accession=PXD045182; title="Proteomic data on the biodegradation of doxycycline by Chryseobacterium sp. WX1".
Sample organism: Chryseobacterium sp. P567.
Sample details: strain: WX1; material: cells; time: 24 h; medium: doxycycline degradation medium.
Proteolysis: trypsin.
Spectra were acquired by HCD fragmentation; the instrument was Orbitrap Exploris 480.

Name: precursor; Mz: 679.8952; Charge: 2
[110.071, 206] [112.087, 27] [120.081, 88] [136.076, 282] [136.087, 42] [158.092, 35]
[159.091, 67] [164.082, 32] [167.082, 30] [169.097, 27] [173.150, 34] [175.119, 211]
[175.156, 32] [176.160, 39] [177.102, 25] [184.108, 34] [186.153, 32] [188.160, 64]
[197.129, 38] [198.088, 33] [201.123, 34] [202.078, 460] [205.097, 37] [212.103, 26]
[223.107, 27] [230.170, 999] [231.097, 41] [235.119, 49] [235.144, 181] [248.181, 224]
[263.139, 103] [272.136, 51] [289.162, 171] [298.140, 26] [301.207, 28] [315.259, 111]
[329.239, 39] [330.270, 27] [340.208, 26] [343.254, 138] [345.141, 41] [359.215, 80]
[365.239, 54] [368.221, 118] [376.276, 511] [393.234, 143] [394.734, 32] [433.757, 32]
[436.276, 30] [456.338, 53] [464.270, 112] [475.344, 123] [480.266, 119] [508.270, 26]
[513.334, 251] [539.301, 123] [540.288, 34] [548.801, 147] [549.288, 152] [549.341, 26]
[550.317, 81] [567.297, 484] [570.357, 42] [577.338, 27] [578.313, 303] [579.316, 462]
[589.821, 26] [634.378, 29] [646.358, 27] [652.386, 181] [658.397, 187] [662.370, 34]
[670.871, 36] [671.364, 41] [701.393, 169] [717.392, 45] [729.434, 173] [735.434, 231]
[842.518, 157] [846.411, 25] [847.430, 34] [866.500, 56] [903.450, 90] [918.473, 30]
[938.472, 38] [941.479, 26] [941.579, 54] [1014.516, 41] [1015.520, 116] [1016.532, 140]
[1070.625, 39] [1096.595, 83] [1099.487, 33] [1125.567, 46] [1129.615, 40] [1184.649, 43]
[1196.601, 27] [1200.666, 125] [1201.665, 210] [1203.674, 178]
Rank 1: [+229.1629]-ILSDAIVENR
Estimated confidence: 99%
Modified residues: a TMT 6/10/11-plex tag on the N-terminus
Elemental formula: C56[13C]4H104N15[15N]O19
Calculated monoisotopic mass: 1357.7768 Da
Precursor error: -0.7 ppm
Bonds covered: 8 of 9
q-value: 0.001
Neutral mass: 1357.776 Da
Annotation: 112.09 immonium R-NH3 | 158.09 y1-NH3 | 175.12 y1 | 230.17 cleaved tag | 272.14 y2-NH3 | 289.16 y2 | 315.26 a1 | 343.25 b1 | 456.34 b2 | 658.40 b4 | 701.39 y6 | 729.43 b5 | 842.52 b6 | 903.45 y8 | 941.58 b7 | 1016.53 y9 | 1070.63 b8